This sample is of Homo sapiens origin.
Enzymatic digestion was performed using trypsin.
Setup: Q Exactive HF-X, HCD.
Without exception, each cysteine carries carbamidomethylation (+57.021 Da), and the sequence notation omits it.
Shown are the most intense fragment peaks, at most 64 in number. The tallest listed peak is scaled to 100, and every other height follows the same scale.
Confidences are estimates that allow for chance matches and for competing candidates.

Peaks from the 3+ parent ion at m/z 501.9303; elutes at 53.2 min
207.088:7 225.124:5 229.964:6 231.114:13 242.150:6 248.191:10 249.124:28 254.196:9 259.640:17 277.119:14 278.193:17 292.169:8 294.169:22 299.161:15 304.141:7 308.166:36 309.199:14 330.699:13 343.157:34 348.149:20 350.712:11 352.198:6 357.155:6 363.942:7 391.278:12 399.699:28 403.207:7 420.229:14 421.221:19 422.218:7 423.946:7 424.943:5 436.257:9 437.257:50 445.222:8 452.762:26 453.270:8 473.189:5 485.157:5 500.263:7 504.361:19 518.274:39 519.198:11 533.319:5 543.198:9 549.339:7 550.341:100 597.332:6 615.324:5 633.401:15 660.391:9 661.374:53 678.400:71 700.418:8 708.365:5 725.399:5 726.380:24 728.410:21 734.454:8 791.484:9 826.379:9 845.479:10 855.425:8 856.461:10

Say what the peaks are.
* 242.150 = internal-LQ
* 259.640 = b5-H3PO4^2+
* 292.169 = y2-NH3
* 308.166 = b6-H3PO4^2+
* 309.199 = y2
* 348.149 = b6-H2O^2+
* 352.198 = b3
* 357.155 = b6^2+
* 420.229 = y3-NH3
* 421.221 = b4-H3PO4
* 436.257 = y7-NH3^2+
* 437.257 = y3
* 518.274 = b5-H3PO4
* 519.198 = b4
* 533.319 = y4-NH3
* 549.339 = internal-PPLQL
* 550.341 = y4
* 615.324 = b6-H3PO4
* 661.374 = y5-NH3
* 678.400 = y5
* 728.410 = b7-H3PO4
* 791.484 = y6

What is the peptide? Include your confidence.
TLHS[+79.9663]PPLQLQQR[+6.0201] - 98%